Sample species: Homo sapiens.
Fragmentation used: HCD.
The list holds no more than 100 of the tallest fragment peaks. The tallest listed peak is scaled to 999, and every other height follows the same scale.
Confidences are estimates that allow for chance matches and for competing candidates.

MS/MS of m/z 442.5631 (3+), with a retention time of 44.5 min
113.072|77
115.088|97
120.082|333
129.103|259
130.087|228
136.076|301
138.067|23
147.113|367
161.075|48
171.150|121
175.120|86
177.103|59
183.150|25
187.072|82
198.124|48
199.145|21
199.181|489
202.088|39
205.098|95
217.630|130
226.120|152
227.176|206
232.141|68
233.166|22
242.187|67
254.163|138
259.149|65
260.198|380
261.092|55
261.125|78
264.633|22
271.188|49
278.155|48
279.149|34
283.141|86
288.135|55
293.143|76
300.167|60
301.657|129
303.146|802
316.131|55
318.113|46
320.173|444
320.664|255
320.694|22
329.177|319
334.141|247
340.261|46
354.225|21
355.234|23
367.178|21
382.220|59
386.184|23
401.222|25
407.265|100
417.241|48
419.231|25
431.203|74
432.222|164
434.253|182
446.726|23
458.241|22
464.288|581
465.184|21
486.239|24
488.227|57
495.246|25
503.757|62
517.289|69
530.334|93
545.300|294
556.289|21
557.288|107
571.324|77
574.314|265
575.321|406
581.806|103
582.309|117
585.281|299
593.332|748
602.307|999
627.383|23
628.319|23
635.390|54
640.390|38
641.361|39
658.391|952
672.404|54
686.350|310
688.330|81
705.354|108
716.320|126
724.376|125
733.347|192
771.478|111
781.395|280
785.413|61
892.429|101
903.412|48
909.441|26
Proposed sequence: YRPQGMEGFLK
Probability correct: 99%
Elemental formula: C60H92N16O16S
Calculated mass: 1324.6598 Da
Precursor mass error: +5.8 ppm
Intensity explained: 62%
Bond coverage: 9 of 10
Measured neutral mass: 1324.667 Da
Peaks accounted for:
imm F	120.082
y1-H2O	129.103
y1-NH3	130.087
imm Y	136.076
y1	147.113
int GF-CO	177.103
int EG	187.072
int PQ-CO	198.124
int GF	205.098
int PQ	226.120
y2-H2O	242.187
int RP	254.163
y2	260.198
int ME	261.092
b4-NH3^2	264.633
int PQG	283.141
b5-NH3^2	293.143
b5^2	301.657
b2-NH3	303.146
int EGF-H2O	316.131
int GME	318.113
b2	320.173
int EGF	334.141
b6^2	367.178
int RPQ	382.220
y3	407.265
y4	464.288
int MEGF	465.184
y9-NH3^2	495.246
y9^2	503.757
a5	574.314
y5-H2O	575.321
y10^2	581.806
y10^2 isotope	582.309
b5-NH3	585.281
y5	593.332
b5	602.307
a6	705.354
b6-NH3	716.320
y6	724.376
b6	733.347
y7	781.395
y8-NH3	892.429